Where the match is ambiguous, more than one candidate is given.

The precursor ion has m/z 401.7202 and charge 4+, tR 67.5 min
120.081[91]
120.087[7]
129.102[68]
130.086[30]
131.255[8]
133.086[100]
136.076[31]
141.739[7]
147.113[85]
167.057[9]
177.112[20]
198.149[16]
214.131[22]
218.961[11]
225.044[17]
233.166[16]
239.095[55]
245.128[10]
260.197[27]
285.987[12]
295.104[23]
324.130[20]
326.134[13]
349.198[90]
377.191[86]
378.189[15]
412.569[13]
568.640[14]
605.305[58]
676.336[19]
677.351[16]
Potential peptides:
1. RGYLDAHISSPFLK | 0.90
Mods: none
Calculated monoisotopic mass: 1602.8518 Da
Intensity explained: 63%
Cleavages seen: 6 of 13
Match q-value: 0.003
From protein: Outer membrane protein assembly factor BamA (bamA, O25369)
Residues: 279-292
Neutral mass: 1602.852 Da
Fragment annotation: 147.113 = y1 | 260.197 = y2 | 214.131 = b2 | 377.191 = b3 | 605.305 = b5 | 676.336 = b6 | 129.102 = y1-18 | 130.086 = y1-17 | 349.198 = a3 | 245.128 = int PF | 324.130 = int DAH | 120.081 = imm. F | 136.076 = imm. Y

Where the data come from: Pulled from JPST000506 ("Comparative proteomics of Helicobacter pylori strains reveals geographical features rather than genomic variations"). Recorded for this sample: organism: Helicobacter pylori. Digest: trypsin.